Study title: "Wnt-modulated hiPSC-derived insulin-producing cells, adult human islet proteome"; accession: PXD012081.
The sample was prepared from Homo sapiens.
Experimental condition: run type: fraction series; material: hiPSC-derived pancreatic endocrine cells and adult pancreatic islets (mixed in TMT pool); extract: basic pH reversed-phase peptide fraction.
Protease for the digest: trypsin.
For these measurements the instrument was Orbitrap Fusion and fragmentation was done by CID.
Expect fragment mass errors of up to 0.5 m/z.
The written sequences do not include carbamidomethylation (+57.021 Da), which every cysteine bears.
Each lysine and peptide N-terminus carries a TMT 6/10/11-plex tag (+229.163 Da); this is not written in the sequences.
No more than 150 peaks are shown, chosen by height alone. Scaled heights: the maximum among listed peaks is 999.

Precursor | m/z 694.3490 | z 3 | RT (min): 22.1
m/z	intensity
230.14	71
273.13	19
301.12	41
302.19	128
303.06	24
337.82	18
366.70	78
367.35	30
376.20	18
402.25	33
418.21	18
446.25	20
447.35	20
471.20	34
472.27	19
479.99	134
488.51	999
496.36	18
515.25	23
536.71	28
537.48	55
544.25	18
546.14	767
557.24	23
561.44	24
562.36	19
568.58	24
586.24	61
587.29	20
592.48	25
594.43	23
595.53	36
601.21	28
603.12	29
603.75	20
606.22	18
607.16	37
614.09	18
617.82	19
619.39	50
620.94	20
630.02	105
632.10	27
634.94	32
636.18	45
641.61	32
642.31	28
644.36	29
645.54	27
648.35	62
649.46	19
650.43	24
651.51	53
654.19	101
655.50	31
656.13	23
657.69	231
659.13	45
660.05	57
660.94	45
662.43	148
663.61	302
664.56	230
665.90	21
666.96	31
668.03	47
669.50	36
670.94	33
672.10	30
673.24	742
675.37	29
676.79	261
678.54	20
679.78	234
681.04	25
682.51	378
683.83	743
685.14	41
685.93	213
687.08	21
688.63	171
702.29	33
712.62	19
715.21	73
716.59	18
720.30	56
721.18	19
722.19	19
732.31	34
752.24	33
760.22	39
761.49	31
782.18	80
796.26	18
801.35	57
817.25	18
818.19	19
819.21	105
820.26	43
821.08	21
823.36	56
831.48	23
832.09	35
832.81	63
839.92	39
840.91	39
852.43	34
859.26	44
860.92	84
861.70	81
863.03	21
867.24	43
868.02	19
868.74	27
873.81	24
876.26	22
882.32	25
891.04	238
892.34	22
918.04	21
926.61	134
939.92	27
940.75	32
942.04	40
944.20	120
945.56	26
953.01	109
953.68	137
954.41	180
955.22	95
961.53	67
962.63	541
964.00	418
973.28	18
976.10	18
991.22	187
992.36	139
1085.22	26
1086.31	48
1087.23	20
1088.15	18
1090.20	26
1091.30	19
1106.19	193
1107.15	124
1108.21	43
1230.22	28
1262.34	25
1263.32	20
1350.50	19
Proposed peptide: ATCGTVGDDNEEAKR
Confidence in the match: firm
PTMs: only the fixed ones
Error: -0.4 ppm
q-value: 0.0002
Species: Homo sapiens
Explained peaks: 302.19 y3 2+, 546.14 y7 2+, 891.04 y14 2+, 301.12 b1, 402.25 b2, 619.39 b4, 720.30 b5, 819.21 b6, 991.22 b8, 954.41 b14 2+, 488.51 y11 3+ or y6 2+, 688.63 precursor-H2O 3+, 721.18 b5 isotope, 820.26 b6 isotope, 992.36 b8 isotope